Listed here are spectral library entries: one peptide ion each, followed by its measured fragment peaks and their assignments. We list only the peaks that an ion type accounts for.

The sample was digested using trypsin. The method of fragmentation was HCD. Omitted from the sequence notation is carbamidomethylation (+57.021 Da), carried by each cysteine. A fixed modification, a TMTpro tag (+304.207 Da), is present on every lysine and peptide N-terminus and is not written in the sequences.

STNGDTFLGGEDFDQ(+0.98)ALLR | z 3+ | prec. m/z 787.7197
[120.080,100.0](immonium F) [1221.567,89.6](y11) [305.213,42.2](tag ion) [1027.495,39.8](b7) [862.418,39.6](b6-H2O) [880.427,32.6](b6)
[1334.650,31.0](y12) [175.118,27.7](y1) [779.379,27.4](b5) [601.361,21.8](y5) [1107.522,19.6](y9) [1164.550,18.6](y10)
[863.404,18.5](b6-NH3) [392.244,18.4](b1) [863.461,17.4](y7) [102.054,16.8](immonium E) [1009.489,15.1](b7-H2O)
Confidence: 0.95